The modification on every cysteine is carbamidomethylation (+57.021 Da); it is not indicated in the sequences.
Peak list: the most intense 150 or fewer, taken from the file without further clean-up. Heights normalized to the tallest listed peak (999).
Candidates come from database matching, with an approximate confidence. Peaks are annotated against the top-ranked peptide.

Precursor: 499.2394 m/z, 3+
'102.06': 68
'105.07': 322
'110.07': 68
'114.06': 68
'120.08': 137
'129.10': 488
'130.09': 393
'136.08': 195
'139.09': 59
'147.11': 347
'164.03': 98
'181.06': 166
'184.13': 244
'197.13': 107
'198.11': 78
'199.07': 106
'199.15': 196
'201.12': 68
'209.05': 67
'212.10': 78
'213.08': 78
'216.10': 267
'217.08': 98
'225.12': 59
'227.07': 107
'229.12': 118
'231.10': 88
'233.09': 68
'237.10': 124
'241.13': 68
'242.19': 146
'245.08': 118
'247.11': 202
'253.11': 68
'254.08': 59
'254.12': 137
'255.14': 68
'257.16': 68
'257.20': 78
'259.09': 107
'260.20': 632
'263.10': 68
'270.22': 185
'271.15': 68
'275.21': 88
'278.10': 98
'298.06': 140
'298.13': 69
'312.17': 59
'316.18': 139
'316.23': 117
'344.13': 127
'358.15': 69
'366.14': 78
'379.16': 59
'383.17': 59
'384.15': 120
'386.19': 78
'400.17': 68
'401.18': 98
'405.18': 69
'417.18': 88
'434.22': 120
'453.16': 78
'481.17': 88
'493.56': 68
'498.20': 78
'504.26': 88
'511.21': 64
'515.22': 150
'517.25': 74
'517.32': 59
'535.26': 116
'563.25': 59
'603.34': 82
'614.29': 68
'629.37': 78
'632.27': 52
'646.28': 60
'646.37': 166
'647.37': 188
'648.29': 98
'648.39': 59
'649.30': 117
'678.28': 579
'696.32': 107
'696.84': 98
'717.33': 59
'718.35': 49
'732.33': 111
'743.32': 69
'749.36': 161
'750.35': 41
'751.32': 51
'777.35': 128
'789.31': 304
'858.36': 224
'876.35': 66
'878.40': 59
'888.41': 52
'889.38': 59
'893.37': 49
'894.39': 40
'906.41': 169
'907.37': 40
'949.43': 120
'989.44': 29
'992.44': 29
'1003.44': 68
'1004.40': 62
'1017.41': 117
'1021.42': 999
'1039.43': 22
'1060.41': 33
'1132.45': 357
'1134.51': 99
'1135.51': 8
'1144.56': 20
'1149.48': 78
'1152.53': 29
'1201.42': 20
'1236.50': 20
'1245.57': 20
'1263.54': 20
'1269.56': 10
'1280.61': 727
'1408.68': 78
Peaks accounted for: y1 +K 147.11; y2 +L 260.20; y4 +ED 504.26; y5 +V 603.34; y6 +D 718.35; y10 1280.61; y11 +Q 1408.68; b2 +SQ 216.10; b3 +Y 379.16; b5 +NR 649.30; b7 +ED 893.37; b8 +V 992.44; b10 +ED 1236.50; y1-H2O 129.10; y1-NH3 130.09; y2-H2O 242.19; y11-NH3++ 696.32; b2-NH3 199.07; b5-NH3 632.27; b7-NH3 876.35; p-NH3+++ 493.56; RED-H2O internal 383.17; RED internal 401.18; NRED internal 515.22; immonium Y 136.08
Sequences that fit:
1) SQYNREDVEDLK, probability 0.99
Modifications: none
Elemental formula: C62H98N18O25
Monoisotopic mass: 1494.6951 Da
Intensity explained: 29%
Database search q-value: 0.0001
Order not fixed by the main ion series: N4-R5, E9-D10

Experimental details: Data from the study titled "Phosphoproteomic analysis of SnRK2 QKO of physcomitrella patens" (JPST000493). The sample: organism: Physcomitrella patens. Digest: trypsin. Run on TripleTOF 5600.